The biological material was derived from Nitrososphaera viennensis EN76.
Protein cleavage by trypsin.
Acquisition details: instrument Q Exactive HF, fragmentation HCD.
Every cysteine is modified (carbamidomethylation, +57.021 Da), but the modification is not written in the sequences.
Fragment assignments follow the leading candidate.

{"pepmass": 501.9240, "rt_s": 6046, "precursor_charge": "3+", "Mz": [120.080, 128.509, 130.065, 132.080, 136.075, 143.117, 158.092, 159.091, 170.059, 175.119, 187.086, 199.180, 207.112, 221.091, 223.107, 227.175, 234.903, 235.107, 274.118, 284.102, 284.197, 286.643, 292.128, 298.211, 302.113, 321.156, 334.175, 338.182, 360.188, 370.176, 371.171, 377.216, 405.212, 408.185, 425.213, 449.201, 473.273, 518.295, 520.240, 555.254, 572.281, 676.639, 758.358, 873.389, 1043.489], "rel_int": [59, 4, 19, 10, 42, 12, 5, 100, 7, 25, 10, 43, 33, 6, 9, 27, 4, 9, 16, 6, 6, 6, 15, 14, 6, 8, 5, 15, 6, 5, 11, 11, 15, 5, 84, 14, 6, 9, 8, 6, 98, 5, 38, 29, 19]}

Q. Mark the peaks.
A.
120.080 → imm F
136.075 → imm Y
158.092 → y1-NH3
159.091 → imm W
175.119 → y1
199.180 → a2
207.112 → internal AY-CO
221.091 → internal YG
227.175 → b2
235.107 → internal AY
274.118 → internal DW-CO
286.643 → y4^2+
292.128 → internal AYG
298.211 → b3
302.113 → internal DW
321.156 → y2-NH3
334.175 → internal YGI
338.182 → y2
371.171 → y5-NH3^2+
405.212 → internal LAYG
408.185 → y3-NH3
425.213 → y3
449.201 → internal YGID
518.295 → b5
555.254 → y4-NH3
572.281 → y4
758.358 → y5
873.389 → y6
1043.489 → y8

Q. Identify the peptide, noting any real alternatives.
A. {"ILAYGIDWFSYR": "confident, 99%"}

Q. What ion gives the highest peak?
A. The signal at m/z 159.091 corresponds to imm W, namely the immonium ion of tryptophan.

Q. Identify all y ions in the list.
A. y1, y2, y3, y4, y5, y6 and y8.

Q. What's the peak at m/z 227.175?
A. m/z 227.175, ion b2, the first 2 residues (IL), charge 1+.